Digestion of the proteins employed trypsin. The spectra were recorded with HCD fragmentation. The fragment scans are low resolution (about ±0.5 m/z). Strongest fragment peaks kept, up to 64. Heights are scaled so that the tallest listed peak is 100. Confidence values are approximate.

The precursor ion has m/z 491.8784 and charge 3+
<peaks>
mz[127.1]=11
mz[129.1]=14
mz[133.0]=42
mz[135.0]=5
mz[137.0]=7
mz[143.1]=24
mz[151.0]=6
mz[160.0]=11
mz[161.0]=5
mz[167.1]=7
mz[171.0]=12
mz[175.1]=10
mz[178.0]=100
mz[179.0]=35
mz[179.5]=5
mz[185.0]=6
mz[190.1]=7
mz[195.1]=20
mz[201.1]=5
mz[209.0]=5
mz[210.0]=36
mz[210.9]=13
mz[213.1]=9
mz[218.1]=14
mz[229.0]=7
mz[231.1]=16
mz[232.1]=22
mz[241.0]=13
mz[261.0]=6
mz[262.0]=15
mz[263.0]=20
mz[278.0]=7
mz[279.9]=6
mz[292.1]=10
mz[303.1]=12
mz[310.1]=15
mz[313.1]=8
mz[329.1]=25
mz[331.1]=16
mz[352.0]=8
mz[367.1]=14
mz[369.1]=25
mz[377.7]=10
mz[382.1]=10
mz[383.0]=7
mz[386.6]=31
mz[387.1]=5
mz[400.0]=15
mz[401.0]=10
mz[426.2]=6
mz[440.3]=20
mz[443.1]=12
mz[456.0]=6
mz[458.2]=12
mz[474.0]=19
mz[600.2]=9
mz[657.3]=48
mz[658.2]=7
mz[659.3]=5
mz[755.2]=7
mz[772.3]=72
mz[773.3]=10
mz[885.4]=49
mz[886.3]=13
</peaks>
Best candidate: EEC(cam)GILDGC(cam)AHGR [0.99]
Molecular formula: C57H92N20O22S2 | Calculated monoisotopic mass: 1472.6136 Da | Explained intensity: 39% | Bond coverage: 8 of 12 | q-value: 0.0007 | Specificity: one end was not made by the enzyme
Marked peaks: 175.1 -> y1; 185.0 -> y3++; 231.1 -> a2; 232.1 -> y2; 241.0 -> b2-H2O; 329.1 -> y6++; 369.1 -> y3; 386.6 -> y7++; 440.3 -> y4; 443.1 -> y8++ or y12-H2O+++; 458.2 -> b4-H2O; 600.2 -> y5; 657.3 -> y6; 658.2 -> y6 isotope; 755.2 -> y7-NH3; 772.3 -> y7; 773.3 -> y7 isotope; 885.4 -> y8; 886.3 -> y8 isotope